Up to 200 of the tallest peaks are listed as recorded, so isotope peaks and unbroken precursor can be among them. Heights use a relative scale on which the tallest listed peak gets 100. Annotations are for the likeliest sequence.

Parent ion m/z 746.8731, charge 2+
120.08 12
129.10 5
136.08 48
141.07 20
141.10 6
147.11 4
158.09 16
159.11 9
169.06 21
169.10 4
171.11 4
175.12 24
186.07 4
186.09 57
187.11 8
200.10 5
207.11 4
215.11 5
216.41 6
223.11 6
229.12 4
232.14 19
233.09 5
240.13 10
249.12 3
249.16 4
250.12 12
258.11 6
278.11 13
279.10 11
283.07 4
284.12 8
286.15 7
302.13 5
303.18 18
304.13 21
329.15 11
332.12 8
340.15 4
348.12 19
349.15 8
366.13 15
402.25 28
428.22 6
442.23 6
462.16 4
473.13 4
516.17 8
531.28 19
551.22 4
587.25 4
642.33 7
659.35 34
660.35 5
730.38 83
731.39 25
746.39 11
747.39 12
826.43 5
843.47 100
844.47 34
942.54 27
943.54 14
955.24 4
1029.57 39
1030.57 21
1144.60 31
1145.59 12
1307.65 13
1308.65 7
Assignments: y(1) (175.12) | y(2) (232.14) | y(3) (303.18) | y(4) (402.25) | y(5) (531.28) | y(6) (659.35) | y(7) (730.38) | y(8) (843.47) | y(9) (942.54) | y(10) (1029.57) | y(11) (1144.60) | y(12) (1307.65) | b(2) (186.09) | b(3) (349.15) | y(2)-17 (215.11) | y(3)-17 (286.15) | y(8)-17 (826.43) | b(2)-17 (169.06) | b(3)-17 (332.12) | a(2) (158.09) | internal-SV-28 (159.11) | internal-SV-18 (169.10) | internal-VA (171.11) | internal-SV (187.11) | internal-AQ (200.10) | internal-EV (229.12) | internal-NY-28 (250.12) | internal-QE (258.11) | internal-NY (278.11) | internal-YD (279.10) | internal-DSV-18 (284.12) | internal-DSV (302.13) | internal-AQE (329.15) | internal-YDS-18 (348.12) | internal-YDS (366.13) | internal-AQEV (428.22) | internal-LAQE (442.23) | imm Y (136.08) | y(6) iso1 (660.35) | y(7) iso1 (731.39) | y(8) iso1 (844.47) | y(9) iso1 (943.54) | y(10) iso1 (1030.57) | y(12) iso1 (1308.65)
Assignment: ANYDSVLAQEVAGR - 99%
Elemental formula: C63H101N19O23
Monoisotopic mass: 1491.7318 Da
Mass error: -0.1 ppm
Explained intensity: 82%
Species: Proteus mirabilis
Precursor neutral mass: 1491.732 Da

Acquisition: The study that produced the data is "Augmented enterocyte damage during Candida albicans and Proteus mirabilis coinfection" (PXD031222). The study covers Candida albicans and Proteus mirabilis HI4320. enzyme=trypsin. Data were collected on Q Exactive HF.